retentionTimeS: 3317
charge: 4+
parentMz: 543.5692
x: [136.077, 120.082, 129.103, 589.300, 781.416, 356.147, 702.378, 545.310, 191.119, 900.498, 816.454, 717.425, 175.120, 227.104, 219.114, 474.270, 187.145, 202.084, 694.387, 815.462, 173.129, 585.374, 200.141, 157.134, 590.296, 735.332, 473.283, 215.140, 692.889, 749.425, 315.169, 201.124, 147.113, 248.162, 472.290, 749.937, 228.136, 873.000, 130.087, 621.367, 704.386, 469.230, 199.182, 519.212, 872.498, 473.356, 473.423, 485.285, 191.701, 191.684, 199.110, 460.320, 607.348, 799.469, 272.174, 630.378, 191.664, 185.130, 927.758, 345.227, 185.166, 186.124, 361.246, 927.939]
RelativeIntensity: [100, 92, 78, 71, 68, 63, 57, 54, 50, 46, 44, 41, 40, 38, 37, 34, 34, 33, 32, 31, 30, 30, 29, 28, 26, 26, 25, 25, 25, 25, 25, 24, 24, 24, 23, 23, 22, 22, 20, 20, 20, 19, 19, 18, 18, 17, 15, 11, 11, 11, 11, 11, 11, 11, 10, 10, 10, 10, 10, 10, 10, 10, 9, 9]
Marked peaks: 175.120 y1; 272.174 y2; 472.290 y4; 585.374 y5; 900.498 y7; 692.889 y12²⁺; 749.425 y13²⁺; 872.498 y15²⁺; 201.124 b2; 315.169 b3; 228.136 y4-NH3²⁺; 173.129 a2; 474.270 int(NIFV); 120.082 immonium F; 873.000 y15²⁺ M+1
Suggested sequence: LSNIFVIGKGNKPW(+31.99)ISLPR (prob. 0.85); or none of these (prob. 0.15)
PTMs: dioxidation on W14; Formula: C101H163N27O26; Precursor mass error: +9.9 ppm; Intensity explained: 25%; Cleavages seen: 10 of 18; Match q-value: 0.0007; Species: Homo sapiens; Measured neutral mass: 2170.248 Da

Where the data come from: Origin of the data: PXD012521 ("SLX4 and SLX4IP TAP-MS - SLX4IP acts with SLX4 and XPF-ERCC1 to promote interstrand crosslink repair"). Organism of origin: Homo sapiens. Sample details: strain: HEK293T; material: cells; treatment: untreated; extract: tandem affinity purification (streptavidin and S-protein beads). The protein sample was treated with trypsin for digestion. Data were collected with HCD fragmentation on Q Exactive.